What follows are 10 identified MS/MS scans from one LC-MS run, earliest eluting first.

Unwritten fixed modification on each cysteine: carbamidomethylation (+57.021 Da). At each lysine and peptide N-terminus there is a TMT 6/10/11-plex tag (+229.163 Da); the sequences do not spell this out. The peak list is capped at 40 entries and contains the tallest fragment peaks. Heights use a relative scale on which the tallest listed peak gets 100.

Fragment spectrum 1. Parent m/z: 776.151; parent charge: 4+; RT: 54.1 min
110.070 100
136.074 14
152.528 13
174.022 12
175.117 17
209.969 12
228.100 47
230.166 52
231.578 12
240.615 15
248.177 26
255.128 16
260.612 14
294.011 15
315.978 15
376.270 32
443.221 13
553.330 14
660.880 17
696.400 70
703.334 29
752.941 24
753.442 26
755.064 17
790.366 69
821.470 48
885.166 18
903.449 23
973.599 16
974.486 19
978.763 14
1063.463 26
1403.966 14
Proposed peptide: QTEDSLANEQDHLASKEEELK
Assignment confidence: 90%
Peak identities: 376.270 y1 | 660.880 y7(2+) | 696.400 y8(2+) | 752.941 y9(2+) | 821.470 y10(2+) | 703.334 b4 | 790.366 b5 | 903.449 b6 | 974.486 b7 | 110.070 Imm-H | 230.166 cleaved tag | 753.442 y9(2+)+i

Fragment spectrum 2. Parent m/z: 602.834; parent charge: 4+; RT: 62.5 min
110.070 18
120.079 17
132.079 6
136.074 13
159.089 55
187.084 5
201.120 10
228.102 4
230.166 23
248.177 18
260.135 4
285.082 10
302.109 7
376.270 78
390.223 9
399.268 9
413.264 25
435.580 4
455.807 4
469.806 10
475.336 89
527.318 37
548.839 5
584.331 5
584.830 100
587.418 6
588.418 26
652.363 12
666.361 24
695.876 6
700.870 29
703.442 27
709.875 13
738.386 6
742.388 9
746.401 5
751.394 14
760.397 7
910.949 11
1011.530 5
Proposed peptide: KTHIDDYSTWDIVK
Assignment confidence: 99%
Peak identities: 376.270 y1 | 475.336 y2 | 588.418 y3 | 703.442 y4 | 587.418 b1 | 413.264 b3(2+) | 469.806 b4(2+) | 527.318 b5(2+) | 584.830 b6(2+) | 390.223 b6(3+) | 666.361 b7(2+) | 709.875 b8(2+) | 760.397 b9(2+) | 910.949 b11(2+) | 700.870 b8-H2O(2+) | 751.394 b9-H2O(2+) | 302.109 WD internal | 110.070 Imm-H | 136.074 Imm-Y | 159.089 Imm-W | 230.166 cleaved tag

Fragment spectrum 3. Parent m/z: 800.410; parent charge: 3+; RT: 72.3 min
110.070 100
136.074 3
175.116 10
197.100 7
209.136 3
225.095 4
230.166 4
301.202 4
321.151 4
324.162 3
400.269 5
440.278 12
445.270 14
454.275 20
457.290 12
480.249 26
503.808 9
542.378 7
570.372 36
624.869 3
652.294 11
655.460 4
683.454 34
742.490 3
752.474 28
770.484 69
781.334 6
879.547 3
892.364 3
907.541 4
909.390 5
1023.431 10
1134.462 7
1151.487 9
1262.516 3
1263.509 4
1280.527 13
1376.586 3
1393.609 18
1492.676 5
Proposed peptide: AVGLISHVLEQNQEGDAAYR
Assignment confidence: 99%
Peak identities: 175.116 y1 | 480.249 y4 | 652.294 y6 | 781.334 y7 | 909.390 y8 | 1023.431 y9 | 1151.487 y10 | 1280.527 y11 | 1393.609 y12 | 1492.676 y13 | 301.202 b1 | 400.269 b2 | 457.290 b3 | 570.372 b4 | 683.454 b5 | 770.484 b6 | 907.541 b7 | 454.275 b7(2+) | 503.808 b8(2+) | 624.869 b10(2+) | 321.151 y2-NH3 | 892.364 y8-NH3 | 1134.462 y10-NH3 | 1262.516 y11-H2O | 1263.509 y11-NH3 | 1376.586 y12-NH3 | 752.474 b6-H2O | 445.270 b7-H2O(2+) | 542.378 a4 | 655.460 a5 | 742.490 a6 | 879.547 a7 | 197.100 SH-CO internal | 225.095 SH internal | 324.162 SHV internal | 110.070 Imm-H | 136.074 Imm-Y | 230.166 cleaved tag

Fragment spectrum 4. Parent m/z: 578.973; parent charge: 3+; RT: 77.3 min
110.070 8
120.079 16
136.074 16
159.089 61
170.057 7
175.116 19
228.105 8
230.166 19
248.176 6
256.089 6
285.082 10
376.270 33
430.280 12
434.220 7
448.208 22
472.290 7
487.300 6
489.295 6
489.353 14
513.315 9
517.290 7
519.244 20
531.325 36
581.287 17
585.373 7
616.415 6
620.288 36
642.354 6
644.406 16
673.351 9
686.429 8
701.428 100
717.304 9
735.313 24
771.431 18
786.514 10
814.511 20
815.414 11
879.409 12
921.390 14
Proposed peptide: TVTLGIWDTAGSER
Assignment confidence: 99%
Peak identities: 175.116 y1 | 448.208 y4 | 519.244 y5 | 620.288 y6 | 735.313 y7 | 921.390 y8 | 430.280 b2 | 531.325 b3 | 644.406 b4 | 701.428 b5 | 814.511 b6 | 717.304 y7-H2O | 513.315 b3-H2O | 616.415 a4 | 786.514 a6 | 159.089 Imm-W | 230.166 cleaved tag

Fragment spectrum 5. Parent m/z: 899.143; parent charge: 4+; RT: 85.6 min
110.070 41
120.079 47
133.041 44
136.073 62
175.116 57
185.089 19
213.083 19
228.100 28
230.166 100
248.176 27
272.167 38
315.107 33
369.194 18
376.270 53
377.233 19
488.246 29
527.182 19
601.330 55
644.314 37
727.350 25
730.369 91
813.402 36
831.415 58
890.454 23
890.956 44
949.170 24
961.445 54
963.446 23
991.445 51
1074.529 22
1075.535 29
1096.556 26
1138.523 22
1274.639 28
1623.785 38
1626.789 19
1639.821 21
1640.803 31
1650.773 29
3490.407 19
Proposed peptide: EELETCM[Oxidation]VNQSPGCPDYSILSFM[Oxidation]GAFHGR
Assignment confidence: 90%
Peak identities: 175.116 y1 | 369.194 y3 | 644.314 y6 | 1138.523 y10 | 488.246 b2 | 601.330 b3 | 730.369 b4 | 831.415 b5 | 991.445 b6 | 727.350 y7-CH4SO | 961.445 y9-CH4SO | 1074.529 y10-CH4SO | 1274.639 y12-CH4SO | 813.402 b5-H2O | 963.446 a6 | 315.107 PGC internal | 527.182 PGCPD internal | 110.070 Imm-H | 120.079 Imm-F | 133.041 Imm-C(cam) | 136.073 Imm-Y | 230.166 cleaved tag

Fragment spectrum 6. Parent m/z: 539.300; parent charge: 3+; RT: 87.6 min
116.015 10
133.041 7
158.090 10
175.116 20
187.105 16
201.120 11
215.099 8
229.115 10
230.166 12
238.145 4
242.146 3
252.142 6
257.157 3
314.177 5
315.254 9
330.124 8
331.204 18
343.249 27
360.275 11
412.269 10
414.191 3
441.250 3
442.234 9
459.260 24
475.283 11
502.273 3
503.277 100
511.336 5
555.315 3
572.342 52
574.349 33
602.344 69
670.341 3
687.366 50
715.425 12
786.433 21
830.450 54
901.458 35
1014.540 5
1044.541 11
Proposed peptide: ICVLDVDLQGVR
Assignment confidence: 99%
Peak identities: 175.116 y1 | 331.204 y3 | 459.260 y4 | 572.342 y5 | 687.366 y6 | 786.433 y7 | 901.458 y8 | 1014.540 y9 | 343.249 b1 | 503.277 b2 | 602.344 b3 | 715.425 b4 | 830.450 b5 | 1044.541 b7 | 158.090 y1-NH3 | 257.157 y2-NH3 | 314.177 y3-NH3 | 441.250 y4-H2O | 442.234 y4-NH3 | 555.315 y5-NH3 | 670.341 y6-NH3 | 315.254 a1 | 475.283 a2 | 574.349 a3 | 187.105 DV-CO internal | 201.120 LD-CO internal | 215.099 DV internal | 229.115 LD internal | 242.146 LQ internal | 330.124 DVD internal | 414.191 DLQG internal | 133.041 Imm-C(cam) | 230.166 cleaved tag

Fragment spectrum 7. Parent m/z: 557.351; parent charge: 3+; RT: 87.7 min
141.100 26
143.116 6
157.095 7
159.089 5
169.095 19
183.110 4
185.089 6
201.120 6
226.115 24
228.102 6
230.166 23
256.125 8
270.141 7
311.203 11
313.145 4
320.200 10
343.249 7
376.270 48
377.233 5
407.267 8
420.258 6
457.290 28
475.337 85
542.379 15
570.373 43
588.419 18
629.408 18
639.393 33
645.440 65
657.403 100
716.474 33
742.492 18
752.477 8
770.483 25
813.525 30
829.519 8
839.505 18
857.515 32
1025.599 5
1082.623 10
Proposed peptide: LGGLSISPAGIVK
Assignment confidence: 99%
Peak identities: 376.270 y1 | 475.337 y2 | 588.419 y3 | 645.440 y4 | 716.474 y5 | 813.525 y6 | 407.267 y6(2+) | 343.249 b1 | 457.290 b3 | 570.373 b4 | 657.403 b5 | 770.483 b6 | 857.515 b7 | 1025.599 b9 | 1082.623 b10 | 639.393 b5-H2O | 752.477 b6-H2O | 839.505 b7-H2O | 542.379 a4 | 629.408 a5 | 742.492 a6 | 829.519 a7 | 141.100 PA-CO internal | 157.095 SP-CO internal | 169.095 PA internal | 183.110 LS-H2O internal | 185.089 SP internal | 201.120 LS internal | 226.115 PAG internal | 256.125 SPA internal | 313.145 SPAG internal | 230.166 cleaved tag

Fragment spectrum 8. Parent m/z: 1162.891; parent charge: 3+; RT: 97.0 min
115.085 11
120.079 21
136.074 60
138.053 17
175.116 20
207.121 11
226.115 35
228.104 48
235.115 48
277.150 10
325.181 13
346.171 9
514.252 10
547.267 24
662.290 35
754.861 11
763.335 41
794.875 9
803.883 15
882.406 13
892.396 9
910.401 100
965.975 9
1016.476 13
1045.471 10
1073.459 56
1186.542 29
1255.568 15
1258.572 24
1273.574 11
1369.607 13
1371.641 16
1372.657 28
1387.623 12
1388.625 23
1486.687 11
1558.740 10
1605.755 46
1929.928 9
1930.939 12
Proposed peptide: AMDDTFYLSNVAPQVPHLNQNAWNNLER
Assignment confidence: 90%
Peak identities: 175.116 y1 | 1016.476 y8 | 1258.572 y10 | 1371.641 y11 | 754.861 y12(2+) | 1605.755 y13 | 1929.928 y16 | 547.267 b3 | 662.290 b4 | 763.335 b5 | 910.401 b6 | 1073.459 b7 | 1186.542 b8 | 1273.574 b9 | 1387.623 b10 | 1486.687 b11 | 514.252 y4-NH3 | 794.875 y13-NH3(2+) | 892.396 b6-H2O | 1255.568 b9-H2O | 1369.607 b10-H2O | 882.406 a6 | 1045.471 a7 | 207.121 PH-CO internal | 226.115 PQ internal | 235.115 PH internal | 277.150 YL internal | 325.181 PQV internal | 120.079 Imm-F | 136.074 Imm-Y | 1930.939 y16+i

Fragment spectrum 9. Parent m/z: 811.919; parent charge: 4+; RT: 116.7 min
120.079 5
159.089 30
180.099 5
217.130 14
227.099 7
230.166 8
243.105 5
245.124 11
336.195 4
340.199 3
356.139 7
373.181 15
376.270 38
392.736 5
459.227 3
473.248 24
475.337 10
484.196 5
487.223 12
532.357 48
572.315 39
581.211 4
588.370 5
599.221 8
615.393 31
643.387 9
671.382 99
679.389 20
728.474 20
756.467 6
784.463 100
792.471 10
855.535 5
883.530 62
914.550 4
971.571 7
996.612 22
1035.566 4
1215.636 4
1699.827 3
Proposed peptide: AGDVVLVIPFQNPEEQDEGWLM[Oxidation]GVK
Assignment confidence: 99%
Peak identities: 376.270 y1 | 475.337 y2 | 532.357 y3 | 679.389 y4 | 340.199 y4(2+) | 792.471 y5 | 1035.566 y7 | 473.248 b3 | 572.315 b4 | 671.382 b5 | 784.463 b6 | 883.530 b7 | 996.612 b8 | 615.393 y4-CH4SO | 728.474 y5-CH4SO | 914.550 y6-CH4SO | 971.571 y7-CH4SO | 1215.636 y9-CH4SO | 643.387 a5 | 756.467 a6 | 855.535 a7 | 217.130 PF-CO internal | 227.099 PE internal | 243.105 QN internal | 245.124 PF internal | 356.139 PEE internal | 373.181 PFQ internal | 484.196 PEEQ internal | 487.223 PFQN internal | 599.221 PEEQD internal | 120.079 Imm-F | 159.089 Imm-W | 230.166 cleaved tag

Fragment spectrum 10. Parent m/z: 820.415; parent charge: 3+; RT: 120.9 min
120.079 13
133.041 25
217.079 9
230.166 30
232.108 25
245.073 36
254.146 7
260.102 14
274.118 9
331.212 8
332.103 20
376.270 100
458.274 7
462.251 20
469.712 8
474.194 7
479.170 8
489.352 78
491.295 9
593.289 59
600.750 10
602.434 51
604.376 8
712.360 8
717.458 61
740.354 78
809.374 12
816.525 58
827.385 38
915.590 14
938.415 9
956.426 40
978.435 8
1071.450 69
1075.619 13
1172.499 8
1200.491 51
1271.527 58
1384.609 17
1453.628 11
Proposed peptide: TMMFSEDEALCVVDLLK
Assignment confidence: 99%
Peak identities: 376.270 y1 | 489.352 y2 | 602.434 y3 | 717.458 y4 | 816.525 y5 | 915.590 y6 | 1075.619 y7 | 331.212 b1 | 462.251 b2 | 593.289 b3 | 740.354 b4 | 827.385 b5 | 956.426 b6 | 1071.450 b7 | 1200.491 b8 | 1271.527 b9 | 1384.609 b10 | 809.374 b5-H2O | 938.415 b6-H2O | 712.360 a4 | 1172.499 a8 | 217.079 SE internal | 232.108 CV-CO internal | 245.073 ED internal | 260.102 CV internal | 274.118 LC internal | 332.103 SED internal | 474.194 EALC internal | 479.170 FSED internal | 120.079 Imm-F | 133.041 Imm-C(cam) | 230.166 cleaved tag

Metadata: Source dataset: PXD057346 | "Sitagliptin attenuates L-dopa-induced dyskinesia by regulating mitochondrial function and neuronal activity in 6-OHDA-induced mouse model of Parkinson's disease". Material from Mus musculus was analysed. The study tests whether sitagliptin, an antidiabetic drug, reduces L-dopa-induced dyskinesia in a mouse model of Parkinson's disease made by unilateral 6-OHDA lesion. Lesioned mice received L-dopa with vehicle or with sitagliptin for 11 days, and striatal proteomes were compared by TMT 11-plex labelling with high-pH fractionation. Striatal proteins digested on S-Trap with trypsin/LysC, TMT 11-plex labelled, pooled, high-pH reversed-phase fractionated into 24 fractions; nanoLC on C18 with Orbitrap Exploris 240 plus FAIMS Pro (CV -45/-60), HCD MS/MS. Conditions of this sample: run type: fraction series; material: striatum; mixed conditions: vehicle + L-dopa and sitagliptin + L-dopa; fraction: fraction 05. Digestion was done with trypsin. Instrument and fragmentation method: Orbitrap Exploris 240, HCD.